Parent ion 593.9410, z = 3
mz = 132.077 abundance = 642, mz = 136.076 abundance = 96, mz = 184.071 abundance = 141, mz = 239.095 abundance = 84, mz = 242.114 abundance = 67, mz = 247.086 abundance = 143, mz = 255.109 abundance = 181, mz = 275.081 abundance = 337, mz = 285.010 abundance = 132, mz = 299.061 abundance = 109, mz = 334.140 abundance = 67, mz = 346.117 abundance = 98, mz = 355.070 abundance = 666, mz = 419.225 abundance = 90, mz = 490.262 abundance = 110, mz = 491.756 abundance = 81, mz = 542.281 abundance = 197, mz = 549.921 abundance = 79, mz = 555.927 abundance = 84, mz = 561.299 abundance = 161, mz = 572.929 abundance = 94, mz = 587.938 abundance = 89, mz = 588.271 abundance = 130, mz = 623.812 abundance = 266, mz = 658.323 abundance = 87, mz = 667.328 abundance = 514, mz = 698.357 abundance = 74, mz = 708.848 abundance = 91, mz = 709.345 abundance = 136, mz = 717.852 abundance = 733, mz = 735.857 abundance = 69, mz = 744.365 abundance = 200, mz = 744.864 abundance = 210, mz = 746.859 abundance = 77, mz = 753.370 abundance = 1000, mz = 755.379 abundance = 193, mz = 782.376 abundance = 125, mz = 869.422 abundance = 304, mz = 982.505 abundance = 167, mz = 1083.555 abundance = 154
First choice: [+57.0215]-GC[+57.0215]ATSYTLNGHAATNGK, probability 0.80
Fragment assignments:
- y15^2, 753.370
- y14^2, 717.852
- y13^2, 667.328
- b2, 275.081
- y9, 869.422
- y12^2, 623.812
- y15-NH3^2, 744.864
- y15-H2O^2, 744.365
- y11^2, 542.281
- y8, 755.379
- y10, 982.505
- y6, 561.299
- y11, 1083.555
- a2, 247.086
- y14-NH3^2, 709.345
- parent-NH3^3, 588.271
- y5, 490.262
- b3, 346.117
- immonium Y, 136.076
- y14-H2O^2, 708.848
- y4, 419.225
- parent-H2O^3, 587.938
- y13-H2O^2, 658.323
- y16^3, 555.927
- y10^2, 491.756
- y7, 698.357

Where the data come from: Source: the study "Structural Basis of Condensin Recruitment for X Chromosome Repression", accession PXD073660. Sample from Caenorhabditis elegans. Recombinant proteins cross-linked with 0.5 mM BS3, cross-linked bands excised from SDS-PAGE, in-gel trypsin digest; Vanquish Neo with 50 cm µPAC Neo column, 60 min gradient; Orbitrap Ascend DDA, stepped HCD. Experimental condition: treatment: BS3 cross-linking; dose: 0.5 mM BS3; extract: in-gel trypsin digest of cross-linked bands. The protease used was trypsin. The instrument was Orbitrap Ascend.